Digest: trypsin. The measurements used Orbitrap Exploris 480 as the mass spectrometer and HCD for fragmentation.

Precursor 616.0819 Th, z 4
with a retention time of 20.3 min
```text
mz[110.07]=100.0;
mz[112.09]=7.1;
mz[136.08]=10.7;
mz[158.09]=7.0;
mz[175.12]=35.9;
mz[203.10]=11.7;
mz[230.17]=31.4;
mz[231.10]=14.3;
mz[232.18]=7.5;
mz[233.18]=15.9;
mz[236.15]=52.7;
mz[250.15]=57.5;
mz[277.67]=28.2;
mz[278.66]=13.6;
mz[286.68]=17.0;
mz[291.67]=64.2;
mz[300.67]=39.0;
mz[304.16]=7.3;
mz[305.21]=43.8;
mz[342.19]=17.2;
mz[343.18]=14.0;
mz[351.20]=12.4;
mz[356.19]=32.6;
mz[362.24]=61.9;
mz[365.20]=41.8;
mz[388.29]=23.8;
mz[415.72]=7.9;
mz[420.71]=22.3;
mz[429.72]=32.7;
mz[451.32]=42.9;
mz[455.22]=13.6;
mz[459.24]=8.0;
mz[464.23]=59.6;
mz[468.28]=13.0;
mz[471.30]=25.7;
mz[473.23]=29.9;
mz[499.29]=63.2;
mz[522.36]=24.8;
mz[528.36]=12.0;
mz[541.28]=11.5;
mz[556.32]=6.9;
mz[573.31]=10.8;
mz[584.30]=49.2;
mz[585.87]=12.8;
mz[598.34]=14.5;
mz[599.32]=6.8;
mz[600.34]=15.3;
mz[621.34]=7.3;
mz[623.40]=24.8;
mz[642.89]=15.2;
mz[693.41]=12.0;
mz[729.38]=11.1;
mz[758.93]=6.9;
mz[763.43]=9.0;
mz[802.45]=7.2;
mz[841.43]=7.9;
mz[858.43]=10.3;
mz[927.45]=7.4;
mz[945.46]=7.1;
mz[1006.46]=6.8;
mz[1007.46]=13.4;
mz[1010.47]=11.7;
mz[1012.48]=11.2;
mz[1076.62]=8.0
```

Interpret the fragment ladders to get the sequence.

From precursor m/z 616.0819 and charge 4+, the neutral mass comes to 2460.298 Da.

y series, C-terminal end first, starting from the mass of water plus a proton (19.018):
y1 451.32: +432.30 = K(+304.21)
y2 522.36: +71.04 = A
y3 623.40: +101.04 = T
From the final y ion to the whole peptide (MH+): 1837.91 = a gap, left open

b series (read from the N-terminus; start 1.007, a proton):
b1 362.24: +361.23 = G with the terminal +304.21
b2 499.29: +137.05 = H
b3 600.34: +101.05 = T
b4 729.38: +129.04 = E
b5 858.43: +129.05 = E
b6 945.46: +87.03 = S

Joining the ladders at b 945.46 and y 623.40: 893.45 = a gap, left open

These singly charged ions give only part of the sequence: (tmtpro)-GHTEES[gap 893.45]TAK(tmtpro).

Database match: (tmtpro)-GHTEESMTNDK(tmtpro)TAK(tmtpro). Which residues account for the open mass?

The gap of 893.45 is MTNDK(tmtpro), calculated 893.460.
The whole peptide comes to 2460.310 Da, against 2460.298 measured.

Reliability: 99%
Fragment annotation:
451.32  y1
522.36  y2
623.40  y3
528.36  y4++
585.87  y5++
642.89  y6++
693.41  y7++
758.93  y8++
802.45  y9++
621.34  y11+++
362.24  b1
499.29  b2
250.15  b2++
600.34  b3
300.67  b3++
729.38  b4
365.20  b4++
858.43  b5
429.72  b5++
945.46  b6
473.23  b6++
291.67  b3-H2O++
356.19  b4-H2O++
420.71  b5-H2O++
927.45  b6-H2O
464.23  b6-H2O++
471.30  a2
203.10  internal-TE-CO
231.10  internal-TE
763.43  internal-TNDK(tmtpro)
110.07  imm. H
305.21  tag ion